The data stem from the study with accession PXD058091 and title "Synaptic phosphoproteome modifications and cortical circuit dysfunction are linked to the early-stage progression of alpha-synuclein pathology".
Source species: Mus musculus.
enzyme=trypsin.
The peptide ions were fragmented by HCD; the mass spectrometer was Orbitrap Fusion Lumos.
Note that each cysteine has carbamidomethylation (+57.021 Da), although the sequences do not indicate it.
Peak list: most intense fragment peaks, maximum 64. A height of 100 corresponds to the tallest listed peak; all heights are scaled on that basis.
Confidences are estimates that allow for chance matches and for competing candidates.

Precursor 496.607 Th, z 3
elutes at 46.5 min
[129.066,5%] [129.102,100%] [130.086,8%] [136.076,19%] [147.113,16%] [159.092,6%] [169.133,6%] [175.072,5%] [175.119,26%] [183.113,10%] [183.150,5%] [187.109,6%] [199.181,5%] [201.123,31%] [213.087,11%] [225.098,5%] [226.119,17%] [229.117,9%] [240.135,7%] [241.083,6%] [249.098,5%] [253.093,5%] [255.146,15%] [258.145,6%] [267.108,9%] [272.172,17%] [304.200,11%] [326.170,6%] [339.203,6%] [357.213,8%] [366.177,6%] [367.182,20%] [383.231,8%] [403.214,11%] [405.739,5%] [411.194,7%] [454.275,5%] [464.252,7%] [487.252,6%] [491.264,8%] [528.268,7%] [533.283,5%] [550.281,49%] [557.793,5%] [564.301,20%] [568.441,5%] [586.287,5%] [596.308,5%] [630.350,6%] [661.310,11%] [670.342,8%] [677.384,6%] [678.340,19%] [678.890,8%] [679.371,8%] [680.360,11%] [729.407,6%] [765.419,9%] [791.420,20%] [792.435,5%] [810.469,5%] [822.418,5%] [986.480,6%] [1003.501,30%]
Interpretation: KDIKPDLQFMPR [0.99]
Modifications: none; Formula: C67H110N18O18S; Bonds covered: 9 of 11; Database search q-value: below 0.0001; Protein match: Cadherin-8 (Cdh8, P97291); Position in protein: 698-709; Taxon: Mus musculus; Observed mass: 1486.799 Da
Peaks accounted for:
175.12,y1
226.12,b2-H2O
255.15,y2-NH3
272.17,y2
326.17,int PDL
339.20,b3-H2O
357.21,b3
403.21,y3
405.74,b7^2+
550.28,y4
557.79,y9-NH3^2+
661.31,y5-NH3
678.34,y5
679.37,b6-H2O
680.36,y11^2+
791.42,y6
810.47,b7
986.48,y8-NH3
1003.50,y8